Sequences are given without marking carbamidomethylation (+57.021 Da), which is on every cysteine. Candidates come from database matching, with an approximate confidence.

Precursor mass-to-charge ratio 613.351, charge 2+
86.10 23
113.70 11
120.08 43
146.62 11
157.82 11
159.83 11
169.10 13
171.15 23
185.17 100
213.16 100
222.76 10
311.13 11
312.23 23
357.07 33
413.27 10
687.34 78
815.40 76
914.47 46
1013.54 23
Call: IVVVGAPAAWDK, 0.90
Elemental formula: C58H92N14O15
Theoretical neutral mass: 1224.6867 Da
Intensity explained: 73%
Bond coverage: 4 of 11
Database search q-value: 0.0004
Neutral mass: 1224.687 Da
Order not fixed by the main ion series: I1-V2, G5-A6, P7-K12
Interpreted peaks:
* 687.34 = y6
* 815.40 = y8
* 914.47 = y9
* 1013.54 = y10
* 213.16 = b2
* 312.23 = b3
* 185.17 = a2
* 169.10 = int AP
* 86.10 = imm(L/I)

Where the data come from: Material from Verticillium dahliae JR2 was analysed. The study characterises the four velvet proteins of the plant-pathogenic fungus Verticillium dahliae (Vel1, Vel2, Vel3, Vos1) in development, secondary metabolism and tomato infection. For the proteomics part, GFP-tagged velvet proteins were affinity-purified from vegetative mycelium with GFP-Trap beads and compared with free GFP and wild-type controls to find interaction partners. Mycelium grown 72 h in potato dextrose medium; lysate GFP-Trap pull-down, glycine elution, chloroform-methanol precipitation, RapiGest, trypsin digestion, StageTip cleanup; nanoLC on PepMap C18 50 cm column, Q Exactive HF, HCD, label-free quantification. Sample conditions: strain: JR2; material: mycelium; medium: potato dextrose medium; time: 72 h growth; extract: GFP-Trap affinity pull-down. Enzyme: trypsin. Measured on Q Exactive HF. Charge deconvolution was applied to those fragments whose charge was readable.